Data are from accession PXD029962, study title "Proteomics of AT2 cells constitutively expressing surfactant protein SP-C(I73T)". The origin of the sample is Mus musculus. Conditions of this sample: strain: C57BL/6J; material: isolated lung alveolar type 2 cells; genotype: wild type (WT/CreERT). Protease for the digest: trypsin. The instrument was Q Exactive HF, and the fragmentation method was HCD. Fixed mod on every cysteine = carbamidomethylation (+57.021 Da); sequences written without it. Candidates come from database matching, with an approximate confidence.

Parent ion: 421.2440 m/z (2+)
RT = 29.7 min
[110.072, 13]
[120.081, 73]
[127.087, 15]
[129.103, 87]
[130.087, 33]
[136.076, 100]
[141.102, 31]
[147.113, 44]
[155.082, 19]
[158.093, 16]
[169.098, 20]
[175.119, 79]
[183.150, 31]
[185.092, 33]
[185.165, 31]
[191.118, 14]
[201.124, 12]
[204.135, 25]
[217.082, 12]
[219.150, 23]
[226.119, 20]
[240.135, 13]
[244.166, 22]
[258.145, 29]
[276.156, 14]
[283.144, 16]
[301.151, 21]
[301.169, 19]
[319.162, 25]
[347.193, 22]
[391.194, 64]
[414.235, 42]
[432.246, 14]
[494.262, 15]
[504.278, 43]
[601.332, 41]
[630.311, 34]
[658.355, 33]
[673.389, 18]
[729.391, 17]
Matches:
1. APAGILN(deam)GK [99%]
Modifications: deamidation on N7
Formula: C37H64N10O12
Error: +3.5 ppm
Intensity explained: 30%
Bond coverage: 6 of 8
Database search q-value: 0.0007
Order not shown by the fragments: A1-P2, G4-I5
Peaks accounted for:
| m/z | ion |
|---|---|
| 129.10 | y(1)-18 |
| 130.09 | y(1)-17 |
| 141.10 | a(2) |
| 147.11 | y(1) |
| 169.10 | b(2) |
| 204.14 | y(2) |
| 240.14 | b(3) |
| 301.15 | y(3)-18 |
| 319.16 | y(3) |
| 414.24 | y(4)-18 |
| 432.25 | y(4) |
| 673.39 | y(7) |